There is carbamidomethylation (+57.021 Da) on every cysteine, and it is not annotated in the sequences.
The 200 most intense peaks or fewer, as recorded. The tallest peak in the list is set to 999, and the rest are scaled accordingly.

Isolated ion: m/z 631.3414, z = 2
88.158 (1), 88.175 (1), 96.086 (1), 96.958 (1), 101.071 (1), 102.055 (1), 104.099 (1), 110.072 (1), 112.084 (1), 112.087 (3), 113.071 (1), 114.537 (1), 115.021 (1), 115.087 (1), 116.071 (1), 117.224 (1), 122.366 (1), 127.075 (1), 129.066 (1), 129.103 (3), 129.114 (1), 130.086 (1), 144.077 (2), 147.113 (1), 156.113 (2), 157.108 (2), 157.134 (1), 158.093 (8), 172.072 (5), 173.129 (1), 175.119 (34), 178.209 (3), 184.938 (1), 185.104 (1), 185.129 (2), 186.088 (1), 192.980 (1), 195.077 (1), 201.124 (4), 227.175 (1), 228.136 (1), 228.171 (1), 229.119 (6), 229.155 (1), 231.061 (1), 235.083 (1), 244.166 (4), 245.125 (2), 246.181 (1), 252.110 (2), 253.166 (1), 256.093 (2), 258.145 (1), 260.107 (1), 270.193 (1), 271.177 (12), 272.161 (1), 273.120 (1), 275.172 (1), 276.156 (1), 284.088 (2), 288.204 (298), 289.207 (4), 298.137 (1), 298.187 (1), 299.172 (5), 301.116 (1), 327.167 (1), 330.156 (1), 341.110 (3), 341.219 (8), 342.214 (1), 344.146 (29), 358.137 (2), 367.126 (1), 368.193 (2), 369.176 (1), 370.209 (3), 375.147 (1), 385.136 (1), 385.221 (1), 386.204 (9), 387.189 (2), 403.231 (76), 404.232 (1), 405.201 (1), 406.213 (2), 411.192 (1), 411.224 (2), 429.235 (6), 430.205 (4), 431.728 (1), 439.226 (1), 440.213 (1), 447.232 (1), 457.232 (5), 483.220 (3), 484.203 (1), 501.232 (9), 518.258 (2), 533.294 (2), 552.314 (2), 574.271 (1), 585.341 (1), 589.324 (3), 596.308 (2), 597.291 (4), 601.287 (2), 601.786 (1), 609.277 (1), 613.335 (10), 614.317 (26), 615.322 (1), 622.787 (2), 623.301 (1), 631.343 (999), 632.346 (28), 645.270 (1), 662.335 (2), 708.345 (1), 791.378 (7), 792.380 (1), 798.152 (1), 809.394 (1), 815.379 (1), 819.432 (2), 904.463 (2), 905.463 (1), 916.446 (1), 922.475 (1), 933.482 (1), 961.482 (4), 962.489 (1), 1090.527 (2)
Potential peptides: unknown

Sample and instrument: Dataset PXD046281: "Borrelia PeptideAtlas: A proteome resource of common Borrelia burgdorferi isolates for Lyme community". Organism(s): Borreliella burgdorferi. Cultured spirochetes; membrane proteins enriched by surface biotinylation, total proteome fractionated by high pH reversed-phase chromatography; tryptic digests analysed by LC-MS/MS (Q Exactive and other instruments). Sample conditions: run type: fraction series; strain: B31-5A4; extract: total proteome, high pH reversed-phase fractionation; fraction: fraction 3.